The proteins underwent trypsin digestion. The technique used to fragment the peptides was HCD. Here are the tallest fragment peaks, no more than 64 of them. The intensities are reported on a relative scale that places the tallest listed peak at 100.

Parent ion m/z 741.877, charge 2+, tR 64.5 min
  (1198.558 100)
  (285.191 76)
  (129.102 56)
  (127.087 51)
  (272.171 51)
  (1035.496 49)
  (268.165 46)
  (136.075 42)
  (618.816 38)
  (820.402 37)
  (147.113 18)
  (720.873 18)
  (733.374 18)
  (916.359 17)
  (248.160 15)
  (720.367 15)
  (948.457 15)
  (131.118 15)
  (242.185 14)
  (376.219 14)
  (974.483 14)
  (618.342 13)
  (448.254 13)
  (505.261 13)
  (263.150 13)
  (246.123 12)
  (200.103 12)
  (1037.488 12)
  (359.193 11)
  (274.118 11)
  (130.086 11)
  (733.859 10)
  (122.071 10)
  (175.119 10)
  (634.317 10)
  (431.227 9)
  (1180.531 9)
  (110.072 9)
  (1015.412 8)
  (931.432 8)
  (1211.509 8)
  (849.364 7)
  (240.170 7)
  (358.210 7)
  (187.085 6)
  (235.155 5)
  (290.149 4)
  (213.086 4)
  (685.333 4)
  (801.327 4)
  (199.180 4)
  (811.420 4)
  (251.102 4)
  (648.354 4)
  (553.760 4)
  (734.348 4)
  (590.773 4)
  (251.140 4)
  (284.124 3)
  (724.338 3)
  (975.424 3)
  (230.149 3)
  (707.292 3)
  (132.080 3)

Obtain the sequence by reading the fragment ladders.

Neutral precursor mass: 1481.739 Da, from m/z 741.877 at charge 2+.

y ladder as read from the C-terminus, with water plus a proton (19.018) as the base:
y1 147.113: +128.095 = K
y2 248.160: +101.047 = T
y3 376.219: +128.059 = Q
y4 505.261: +129.042 = E
y5 618.342: +113.081 = L/I
y6 733.374: +115.032 = D
y7 820.402: +87.028 = S
y8 948.457: +128.055 = Q
y9 1035.496: +87.039 = S
y10 1198.558: +163.062 = Y
Mass difference, last y ion to MH+: 284.19 = possibly K + R

b ions: N-terminus first, starting mass one proton (1.007):
b2 285.191: +284.184 = possibly K + R
b3 448.254: +163.063 = Y

That gives <284.184>YSQSDLEQTK; these steps do not settle the rest. Mass does not tell L from I, so L stands for either.

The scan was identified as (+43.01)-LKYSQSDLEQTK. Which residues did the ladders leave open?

- (+43.01)-LK: calculated 284.185, observed 284.184
Peptide mass: 1481.736 Da (calculated).

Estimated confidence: 0.85
Next best: LK(+43.01)YSQSDLEQTK - 0.10
Labelled peaks (first sequence): 1198.558: y10, 285.191: b2, 129.102: a1, 1035.496: y9, 268.165: b2-NH3, 136.075: imm. Y, 820.402: y7, 147.113: y1, 733.374: y6, 248.160: y2, 948.457: y8, 376.219: y3, 618.342: y5, 448.254: b3, 505.261: y4, 359.193: y3-NH3, 130.086: y1-NH3, 431.227: b3-NH3, 1180.531: y10-H2O, 931.432: y8-NH3, 358.210: y3-H2O, 251.102: int YS, 590.773: y10-H2O++, 230.149: y2-H2O